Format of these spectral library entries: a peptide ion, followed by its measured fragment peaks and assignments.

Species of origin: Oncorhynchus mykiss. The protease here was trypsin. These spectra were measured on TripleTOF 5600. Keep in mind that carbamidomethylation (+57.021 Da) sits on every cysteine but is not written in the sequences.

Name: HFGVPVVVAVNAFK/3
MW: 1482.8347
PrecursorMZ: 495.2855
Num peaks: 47
207.117 38
214.129 58
217.135 38
219.150 116
240.133 38 y4++
247.150 96
248.145 38
255.141 38
269.646 77 b5++
285.120 59
285.157 137 internal AVN
294.183 115 y2
324.148 96 b3-H2O
342.161 98 b3
356.203 117
413.225 101
441.226 565 b4
462.233 104 y4-NH3
479.274 85
501.315 97
538.282 96 b5
578.330 196 y5
609.355 97 a6
629.375 78
630.360 136
637.344 999 b6
638.362 98
649.368 721 y6
708.421 58 a7
736.418 528 b7
743.442 507
744.455 58
748.429 644 y7
749.449 116
776.449 58
847.467 97
847.533 156
848.516 135
890.502 77
894.422 38
1066.536 19
1148.624 19
1182.647 19
1239.461 19
1239.596 19
1241.038 19
1355.760 20
Est. probability: 0.99